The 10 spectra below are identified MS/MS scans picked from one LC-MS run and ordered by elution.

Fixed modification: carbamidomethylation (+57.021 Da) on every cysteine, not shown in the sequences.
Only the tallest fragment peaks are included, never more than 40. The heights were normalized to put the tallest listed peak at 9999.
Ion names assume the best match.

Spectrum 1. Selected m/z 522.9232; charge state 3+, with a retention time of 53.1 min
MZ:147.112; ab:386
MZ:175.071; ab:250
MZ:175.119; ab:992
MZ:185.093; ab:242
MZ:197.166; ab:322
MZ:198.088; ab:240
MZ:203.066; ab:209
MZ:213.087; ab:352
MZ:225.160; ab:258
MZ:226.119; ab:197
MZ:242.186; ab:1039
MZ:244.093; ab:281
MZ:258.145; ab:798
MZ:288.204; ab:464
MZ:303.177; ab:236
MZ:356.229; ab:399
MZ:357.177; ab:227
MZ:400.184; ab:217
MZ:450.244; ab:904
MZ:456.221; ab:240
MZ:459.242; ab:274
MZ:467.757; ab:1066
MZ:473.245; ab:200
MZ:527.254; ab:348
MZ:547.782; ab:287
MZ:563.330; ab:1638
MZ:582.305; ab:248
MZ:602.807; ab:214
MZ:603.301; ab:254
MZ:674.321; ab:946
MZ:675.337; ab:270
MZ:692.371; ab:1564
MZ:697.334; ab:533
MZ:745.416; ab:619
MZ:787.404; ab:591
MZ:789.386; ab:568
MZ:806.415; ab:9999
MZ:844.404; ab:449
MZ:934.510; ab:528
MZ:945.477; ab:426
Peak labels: 175.119 is y1, 288.204 is y2, 745.416 is y7, 547.782 is y10 2+, 602.807 is y11-H2O 2+, 603.301 is y11-NH3 2+, 198.088 is b3-H2O
Putative IDs:
1. GGTEQPDHAGSLELR (90%)
Share of listed intensity explained: 10%
Measured neutral mass: 1565.748 Da
Order not shown by the fragments: G1-Q5, P6-H8, A9-E13

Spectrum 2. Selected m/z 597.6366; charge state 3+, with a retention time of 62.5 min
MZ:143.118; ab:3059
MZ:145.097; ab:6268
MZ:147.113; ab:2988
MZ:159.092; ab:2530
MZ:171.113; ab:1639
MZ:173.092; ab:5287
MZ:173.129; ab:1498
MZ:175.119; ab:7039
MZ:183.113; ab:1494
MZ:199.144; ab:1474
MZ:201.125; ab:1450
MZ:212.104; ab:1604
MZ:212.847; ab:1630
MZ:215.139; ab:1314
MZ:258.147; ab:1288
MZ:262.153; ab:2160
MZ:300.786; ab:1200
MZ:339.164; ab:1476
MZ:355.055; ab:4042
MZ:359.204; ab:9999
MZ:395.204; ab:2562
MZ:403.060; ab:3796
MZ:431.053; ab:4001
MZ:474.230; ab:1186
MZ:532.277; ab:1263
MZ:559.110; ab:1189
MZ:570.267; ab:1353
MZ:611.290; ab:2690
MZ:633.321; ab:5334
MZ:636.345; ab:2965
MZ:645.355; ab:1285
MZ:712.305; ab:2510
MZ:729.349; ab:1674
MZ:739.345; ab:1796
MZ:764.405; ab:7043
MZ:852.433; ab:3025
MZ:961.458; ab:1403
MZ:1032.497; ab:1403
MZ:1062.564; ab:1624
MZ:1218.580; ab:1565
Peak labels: 175.119 is y1, 262.153 is y2, 359.204 is y3, 474.230 is y4, 611.290 is y5, 739.345 is y6, 852.433 is y7, 1062.564 is y9, 212.104 is b2-H2O, 712.305 is b6-NH3
Putative IDs:
1. QTFTHNPLLQHDPSR (99%)
Share of listed intensity explained: 31%
Measured neutral mass: 1789.888 Da
Order not shown by the fragments: Q1-N6, P7-L8

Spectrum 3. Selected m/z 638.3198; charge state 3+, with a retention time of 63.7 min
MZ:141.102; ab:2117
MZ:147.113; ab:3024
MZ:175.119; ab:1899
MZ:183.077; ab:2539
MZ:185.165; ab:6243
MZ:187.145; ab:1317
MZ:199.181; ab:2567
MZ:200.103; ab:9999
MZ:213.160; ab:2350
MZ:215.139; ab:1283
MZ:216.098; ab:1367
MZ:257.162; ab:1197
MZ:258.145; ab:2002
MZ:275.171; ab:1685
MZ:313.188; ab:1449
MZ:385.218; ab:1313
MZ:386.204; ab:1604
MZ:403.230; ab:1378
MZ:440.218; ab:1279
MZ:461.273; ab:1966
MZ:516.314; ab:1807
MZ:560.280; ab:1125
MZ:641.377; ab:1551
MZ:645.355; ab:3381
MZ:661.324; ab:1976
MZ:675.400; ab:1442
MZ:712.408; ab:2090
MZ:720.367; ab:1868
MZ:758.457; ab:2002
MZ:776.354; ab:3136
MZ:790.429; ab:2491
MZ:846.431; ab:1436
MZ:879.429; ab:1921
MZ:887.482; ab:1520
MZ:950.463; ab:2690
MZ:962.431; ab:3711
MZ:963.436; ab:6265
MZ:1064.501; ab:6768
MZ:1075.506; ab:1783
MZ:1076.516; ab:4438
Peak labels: 147.113 is y1, 275.171 is y2, 403.230 is y3, 516.314 is y4, 645.355 is y5, 887.482 is y7, 879.429 is b8, 440.218 is b8 2+, 257.162 is y2-H2O, 258.145 is y2-NH3, 385.218 is y3-H2O, 386.204 is y3-NH3, 199.181 is a2
Putative IDs:
1. LLGHQQSDM[+15.9949]ELEIQQK (90%)
Share of listed intensity explained: 24%
Measured neutral mass: 1911.938 Da
Order not shown by the fragments: L1-D8, E10-L11

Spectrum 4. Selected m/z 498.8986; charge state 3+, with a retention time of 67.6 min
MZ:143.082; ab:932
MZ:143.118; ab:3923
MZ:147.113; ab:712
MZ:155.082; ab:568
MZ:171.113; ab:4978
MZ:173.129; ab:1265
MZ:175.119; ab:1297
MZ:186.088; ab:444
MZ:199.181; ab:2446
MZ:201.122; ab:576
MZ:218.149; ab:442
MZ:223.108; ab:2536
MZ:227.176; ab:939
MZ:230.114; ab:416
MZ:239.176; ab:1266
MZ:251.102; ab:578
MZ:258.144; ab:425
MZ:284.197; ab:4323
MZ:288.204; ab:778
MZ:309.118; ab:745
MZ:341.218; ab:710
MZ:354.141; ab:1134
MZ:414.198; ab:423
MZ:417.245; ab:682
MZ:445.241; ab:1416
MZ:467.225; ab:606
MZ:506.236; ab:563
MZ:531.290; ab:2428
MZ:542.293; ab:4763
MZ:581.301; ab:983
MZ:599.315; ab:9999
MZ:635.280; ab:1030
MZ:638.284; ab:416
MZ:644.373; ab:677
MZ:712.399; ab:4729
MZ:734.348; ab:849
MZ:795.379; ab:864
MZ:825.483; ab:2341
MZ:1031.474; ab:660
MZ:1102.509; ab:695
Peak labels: 147.113 is y1, 218.149 is y2, 1031.474 is y9, 1102.509 is y10, 143.082 is b2, 230.114 is b3, 201.122 is y2-NH3, 414.198 is y7-H2O 2+
Putative IDs:
1. AASYAGEDDFHLAK (90%)
Share of listed intensity explained: 7%
Measured neutral mass: 1493.674 Da
Order not shown by the fragments: G6-L12
Likely co-fragmented peptide: AVILGPPGSGK [z=2] - 171.113 is b2, 284.197 is b3, 445.241 is y5, 542.293 is y6, 599.315 is y7, 712.399 is y8, 825.483 is y9

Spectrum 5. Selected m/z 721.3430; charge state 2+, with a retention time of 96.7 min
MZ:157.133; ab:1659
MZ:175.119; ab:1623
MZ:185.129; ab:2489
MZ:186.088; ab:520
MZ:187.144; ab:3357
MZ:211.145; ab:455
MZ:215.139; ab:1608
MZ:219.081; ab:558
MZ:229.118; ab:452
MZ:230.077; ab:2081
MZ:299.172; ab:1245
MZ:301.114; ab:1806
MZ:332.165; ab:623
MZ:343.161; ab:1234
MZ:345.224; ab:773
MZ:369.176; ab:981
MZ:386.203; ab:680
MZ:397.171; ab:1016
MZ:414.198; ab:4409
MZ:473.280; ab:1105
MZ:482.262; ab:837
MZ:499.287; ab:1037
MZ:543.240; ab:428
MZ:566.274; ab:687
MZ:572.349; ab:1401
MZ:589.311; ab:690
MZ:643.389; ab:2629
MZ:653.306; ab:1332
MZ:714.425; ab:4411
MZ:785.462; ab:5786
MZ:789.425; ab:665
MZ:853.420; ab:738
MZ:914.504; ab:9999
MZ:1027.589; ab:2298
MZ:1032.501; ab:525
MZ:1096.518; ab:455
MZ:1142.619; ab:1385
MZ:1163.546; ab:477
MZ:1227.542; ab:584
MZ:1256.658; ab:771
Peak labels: 175.119 is y1, 566.274 is y4, 653.306 is y5, 853.420 is y7, 1096.518 is y9, 1227.542 is y10, 215.139 is b2, 589.311 is y5-CH4SO, 789.425 is y7-CH4SO, 1163.546 is y10-CH4SO, 187.144 is a2
Putative IDs:
1. TIMDQSISPFM[+15.9949]R (99%)
Share of listed intensity explained: 19%
Measured neutral mass: 1440.671 Da
Order not shown by the fragments: T1-I2, D4-Q5, S6-I7, P9-M11

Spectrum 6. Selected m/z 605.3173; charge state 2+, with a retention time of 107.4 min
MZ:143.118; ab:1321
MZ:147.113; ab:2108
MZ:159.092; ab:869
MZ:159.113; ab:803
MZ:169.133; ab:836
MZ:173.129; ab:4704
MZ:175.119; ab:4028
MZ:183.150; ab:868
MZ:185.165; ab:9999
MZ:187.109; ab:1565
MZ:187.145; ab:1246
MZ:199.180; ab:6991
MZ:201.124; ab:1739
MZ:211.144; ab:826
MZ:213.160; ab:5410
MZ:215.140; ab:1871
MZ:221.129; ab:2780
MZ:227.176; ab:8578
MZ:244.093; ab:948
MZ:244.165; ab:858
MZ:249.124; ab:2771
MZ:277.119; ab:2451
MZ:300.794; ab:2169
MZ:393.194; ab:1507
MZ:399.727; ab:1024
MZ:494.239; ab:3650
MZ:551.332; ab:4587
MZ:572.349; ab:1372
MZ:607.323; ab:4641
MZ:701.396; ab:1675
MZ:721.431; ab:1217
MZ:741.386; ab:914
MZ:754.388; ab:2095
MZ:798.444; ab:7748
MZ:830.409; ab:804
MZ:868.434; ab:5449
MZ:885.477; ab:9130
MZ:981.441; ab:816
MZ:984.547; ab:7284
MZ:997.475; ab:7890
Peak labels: 175.119 is y1, 393.194 is y3, 494.239 is y4, 607.323 is y5, 754.388 is y6, 868.434 is y7, 997.475 is y8, 213.160 is b2, 185.165 is a2
Putative IDs:
1. VLENFLTMSR (99%)
Share of listed intensity explained: 35%
Measured neutral mass: 1208.620 Da
Order not shown by the fragments: V1-L2, M8-S9
Likely co-fragmented peptide: LLVSPEGLNIR [z=2] - 227.176 is b2, 572.349 is y5, 701.396 is y6, 798.444 is y7, 885.477 is y8, 984.547 is y9

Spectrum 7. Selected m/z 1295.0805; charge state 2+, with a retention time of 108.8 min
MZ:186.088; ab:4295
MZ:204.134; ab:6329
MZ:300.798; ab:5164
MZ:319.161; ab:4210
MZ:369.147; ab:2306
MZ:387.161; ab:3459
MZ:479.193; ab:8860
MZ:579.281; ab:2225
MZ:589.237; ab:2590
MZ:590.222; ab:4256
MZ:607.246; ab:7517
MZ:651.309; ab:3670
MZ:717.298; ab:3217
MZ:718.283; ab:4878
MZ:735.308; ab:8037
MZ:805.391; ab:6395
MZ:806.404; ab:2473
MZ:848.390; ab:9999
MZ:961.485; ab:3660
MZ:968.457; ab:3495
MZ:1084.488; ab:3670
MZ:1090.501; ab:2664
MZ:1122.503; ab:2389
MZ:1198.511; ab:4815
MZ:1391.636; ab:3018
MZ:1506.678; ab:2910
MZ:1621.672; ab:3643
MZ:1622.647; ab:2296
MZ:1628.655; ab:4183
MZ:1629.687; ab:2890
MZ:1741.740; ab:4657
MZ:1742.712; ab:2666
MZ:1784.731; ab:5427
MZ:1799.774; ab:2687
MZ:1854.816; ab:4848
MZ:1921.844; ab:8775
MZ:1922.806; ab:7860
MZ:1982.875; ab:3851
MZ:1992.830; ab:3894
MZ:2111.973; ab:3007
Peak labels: 204.134 is y2, 319.161 is y3, 479.193 is y4, 607.246 is y5, 735.308 is y6, 848.390 is y7, 961.485 is y8, 1090.501 is y9, 1391.636 is y12, 1506.678 is y13, 1621.672 is y14, 1784.731 is y15, 1921.844 is y16, 1992.830 is y17, 186.088 is b2, 387.161 is b4, 805.391 is b8, 968.457 is b9, 1198.511 is b11, 1628.655 is b15, 1741.740 is b16, 1854.816 is b17, 1982.875 is b18, 589.237 is y5-H2O, 590.222 is y5-NH3, 717.298 is y6-H2O, 718.283 is y6-NH3, 369.147 is b4-H2O, 579.281 is b6-H2O, 651.309 is b7-NH3
Putative IDs:
1. NASNPLAHYDDTAEEILQQCDGK (99%)
Share of listed intensity explained: 80%
Measured neutral mass: 2588.146 Da
Order not shown by the fragments: N1-A2, S3-N4, P5-L6, T12-E14, G22-K23

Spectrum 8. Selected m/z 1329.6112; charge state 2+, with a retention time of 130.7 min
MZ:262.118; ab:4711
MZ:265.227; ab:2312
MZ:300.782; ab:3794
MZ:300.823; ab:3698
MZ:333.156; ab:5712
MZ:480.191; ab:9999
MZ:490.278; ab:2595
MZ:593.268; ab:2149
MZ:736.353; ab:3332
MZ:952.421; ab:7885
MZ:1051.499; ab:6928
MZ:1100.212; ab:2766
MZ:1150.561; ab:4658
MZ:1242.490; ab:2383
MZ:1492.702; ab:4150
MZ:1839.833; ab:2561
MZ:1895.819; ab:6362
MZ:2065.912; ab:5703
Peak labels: 490.278 is y4, 736.353 is y6, 952.421 is y8, 1051.499 is y9, 1150.561 is y10, 1492.702 is y14, 1895.819 is y18, 2065.912 is y20, 262.118 is b2, 333.156 is b3, 480.191 is b4, 593.268 is b5
Putative IDs:
1. NFAM[+15.9949]IGLGCGEGGEVVVTDMDTIEK (90%)
Share of listed intensity explained: 79%
Measured neutral mass: 2657.208 Da
Order not shown by the fragments: N1-F2, G6-L7, G8-E11, G12-V15, T18-D19, M20-D21, T22-K25

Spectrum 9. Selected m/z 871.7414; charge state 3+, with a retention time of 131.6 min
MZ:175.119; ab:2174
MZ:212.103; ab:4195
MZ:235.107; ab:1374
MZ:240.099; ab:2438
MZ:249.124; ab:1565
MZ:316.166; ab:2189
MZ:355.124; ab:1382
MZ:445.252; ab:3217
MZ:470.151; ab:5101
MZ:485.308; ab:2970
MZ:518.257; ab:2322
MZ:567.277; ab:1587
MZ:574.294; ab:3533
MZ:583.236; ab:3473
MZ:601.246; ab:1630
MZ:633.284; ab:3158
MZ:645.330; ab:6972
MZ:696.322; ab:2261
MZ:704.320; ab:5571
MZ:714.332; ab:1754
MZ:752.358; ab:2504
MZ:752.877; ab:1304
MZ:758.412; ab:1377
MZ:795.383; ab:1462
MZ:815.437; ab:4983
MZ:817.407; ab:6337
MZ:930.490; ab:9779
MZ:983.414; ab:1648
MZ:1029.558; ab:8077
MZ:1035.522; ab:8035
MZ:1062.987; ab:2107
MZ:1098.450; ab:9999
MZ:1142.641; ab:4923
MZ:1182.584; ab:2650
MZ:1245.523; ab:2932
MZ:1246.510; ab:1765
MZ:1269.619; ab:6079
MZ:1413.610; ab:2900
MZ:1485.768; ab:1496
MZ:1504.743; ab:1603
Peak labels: 175.119 is y1, 445.252 is y4, 574.294 is y5, 645.330 is y6, 758.412 is y7, 815.437 is y8, 1035.522 is y10, 1182.584 is y11, 1269.619 is y12, 567.277 is b6, 752.358 is b8, 1098.450 is b11, 1245.523 is b12, 1413.610 is b14-H2O, 235.107 is int. SF
Putative IDs:
1. TPAPAEGQCADFVSFYGGLAEAAQR (99%)
Share of listed intensity explained: 43%
Measured neutral mass: 2612.202 Da
Order not shown by the fragments: T1-E6, G7-Q8, C9-D11, Y16-G17, A22-Q24
Likely co-fragmented peptide: EQDDLLVLLADQDQK [z=2] - 518.257 is y4, 601.246 is b5, 633.284 is y5, 704.320 is y6, 714.332 is b6, 817.407 is y7, 930.490 is y8, 1029.558 is y9, 1142.641 is y10

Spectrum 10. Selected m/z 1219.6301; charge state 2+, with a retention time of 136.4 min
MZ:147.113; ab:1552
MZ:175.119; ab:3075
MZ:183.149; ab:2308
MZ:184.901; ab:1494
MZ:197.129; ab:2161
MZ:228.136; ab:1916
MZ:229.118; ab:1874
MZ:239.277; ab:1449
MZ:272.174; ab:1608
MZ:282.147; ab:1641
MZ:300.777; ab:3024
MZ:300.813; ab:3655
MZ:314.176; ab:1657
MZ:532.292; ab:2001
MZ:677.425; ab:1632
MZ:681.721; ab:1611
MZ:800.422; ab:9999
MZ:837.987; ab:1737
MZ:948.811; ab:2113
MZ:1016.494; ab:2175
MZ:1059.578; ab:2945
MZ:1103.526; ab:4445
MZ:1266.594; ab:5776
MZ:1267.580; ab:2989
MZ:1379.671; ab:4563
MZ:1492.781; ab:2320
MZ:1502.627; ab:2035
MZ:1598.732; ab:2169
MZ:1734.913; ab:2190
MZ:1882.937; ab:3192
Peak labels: 175.119 is y1, 800.422 is y7, 1016.494 is y9, 1103.526 is y10, 1266.594 is y11, 1379.671 is y12, 1492.781 is y13, 1734.913 is y15, 1059.578 is b9, 197.129 is b2-H2O, 228.136 is int. NI
Putative IDs:
1. LTDNIFLEILYSTDPQLSEAR (90%)
Share of listed intensity explained: 51%
Measured neutral mass: 2437.246 Da
Order not shown by the fragments: L1-F6, L7-E8, T13-D14, P15-A20

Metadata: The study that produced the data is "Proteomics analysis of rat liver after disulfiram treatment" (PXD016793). Material from Rattus norvegicus was analysed. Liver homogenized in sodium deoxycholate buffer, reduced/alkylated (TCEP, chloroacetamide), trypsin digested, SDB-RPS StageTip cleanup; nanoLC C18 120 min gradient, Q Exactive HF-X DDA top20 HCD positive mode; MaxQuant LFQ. Experimental condition: strain: Sprague-Dawley; material: liver; treatment: none (standard diet alone); dose: 0 mg/kg body weight; medium: standard diet; time: 12 weeks. Digest: trypsin. MS/MS fragmentation: HCD.